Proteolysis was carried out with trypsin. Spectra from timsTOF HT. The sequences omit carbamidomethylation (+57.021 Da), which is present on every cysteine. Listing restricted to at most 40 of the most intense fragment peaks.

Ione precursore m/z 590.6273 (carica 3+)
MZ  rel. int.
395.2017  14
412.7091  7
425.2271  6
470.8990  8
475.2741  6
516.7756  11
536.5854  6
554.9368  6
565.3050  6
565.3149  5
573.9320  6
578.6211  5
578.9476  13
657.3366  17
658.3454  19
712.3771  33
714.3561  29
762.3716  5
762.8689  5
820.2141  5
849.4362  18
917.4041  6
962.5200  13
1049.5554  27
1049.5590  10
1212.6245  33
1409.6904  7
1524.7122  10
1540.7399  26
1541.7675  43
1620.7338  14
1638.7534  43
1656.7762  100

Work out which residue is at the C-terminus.
The residue is arginine (R).

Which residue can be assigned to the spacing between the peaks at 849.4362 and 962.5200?
The observed gap, 113.0838, agrees with the residue mass of leucine or isoleucine (L/I), 113.0841.

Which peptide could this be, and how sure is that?
  IDNNTYSLHFAVGYR | almost certain, 99%

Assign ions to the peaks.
{"1656.7762": "y14", "1638.7534": "y14-H2O", "1541.7675": "y13", "712.3771": "y6", "1212.6245": "y10", "714.3561": "y12++", "1049.5554": "y9", "849.4362": "y7", "657.3366": "y11++", "395.2017": "y3", "962.5200": "y8", "516.7756": "y9-NH3++", "1524.7122": "y13-NH3", "1409.6904": "y12-H2O", "565.3050": "y5", "425.2271": "y7++", "762.8689": "y13-NH3++", "762.3716": "y13-H2O++"}

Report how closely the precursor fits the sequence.
That is an error of +3.8 ppm, since the calculated m/z is 590.6250.

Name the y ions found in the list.
y3, y5, y6, y7, y8, y9, y10, y11, y12, y13 and y14.

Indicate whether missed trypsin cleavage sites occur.
No, none.

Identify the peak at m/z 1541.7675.
Ion: y13. m/z: 1541.7675. Corresponds to the last 13 residues (NNTYSLHFAVGYR), charge 1+.